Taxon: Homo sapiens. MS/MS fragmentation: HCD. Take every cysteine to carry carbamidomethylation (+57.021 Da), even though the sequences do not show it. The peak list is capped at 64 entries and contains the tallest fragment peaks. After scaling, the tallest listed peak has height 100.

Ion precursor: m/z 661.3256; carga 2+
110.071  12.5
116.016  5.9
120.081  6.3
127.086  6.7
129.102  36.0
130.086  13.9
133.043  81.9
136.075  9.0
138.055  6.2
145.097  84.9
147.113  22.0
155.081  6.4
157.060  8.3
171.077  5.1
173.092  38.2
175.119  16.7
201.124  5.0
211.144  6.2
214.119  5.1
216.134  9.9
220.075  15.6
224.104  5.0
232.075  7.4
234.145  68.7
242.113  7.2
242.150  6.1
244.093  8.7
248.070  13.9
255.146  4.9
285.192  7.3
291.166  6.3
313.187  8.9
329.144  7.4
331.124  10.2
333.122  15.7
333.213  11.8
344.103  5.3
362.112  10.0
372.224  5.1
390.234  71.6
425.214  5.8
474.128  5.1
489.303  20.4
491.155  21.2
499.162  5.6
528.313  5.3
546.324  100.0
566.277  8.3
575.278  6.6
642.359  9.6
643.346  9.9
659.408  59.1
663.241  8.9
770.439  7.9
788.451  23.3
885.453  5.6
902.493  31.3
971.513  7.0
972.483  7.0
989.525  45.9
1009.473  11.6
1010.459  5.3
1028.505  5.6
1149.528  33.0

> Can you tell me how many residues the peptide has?
Length: 13 residues.

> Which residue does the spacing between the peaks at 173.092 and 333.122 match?
They sit 160.030 apart, and that matches cysteine (C) with carbamidomethylation (residue mass 160.031).

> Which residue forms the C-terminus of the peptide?
K (lysine).

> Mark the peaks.
147.113 y1
234.145 y2
333.213 y3
390.234 y4
489.303 y5
546.324 y6
659.408 y7
788.451 y8
902.493 y9
989.525 y10
575.278 y11++
173.092 b2
333.122 b3
663.241 b6
129.102 y1-H2O
130.086 y1-NH3
216.134 y2-H2O
372.224 y4-H2O
528.313 y6-H2O
770.439 y8-H2O
971.513 y10-H2O
566.277 y11-H2O++
155.081 b2-H2O
145.097 a2
214.119 internal GVG
220.075 internal CS-CO
232.075 internal AC
244.093 internal NE
248.070 internal CS
313.187 internal GVGV
331.124 internal SNE
344.103 internal CSN-H2O
362.112 internal CSN
491.155 internal CSNE
133.043 imm. C(cam)

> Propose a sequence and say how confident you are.
TACSNEIGVGVSK
Conf.: very strong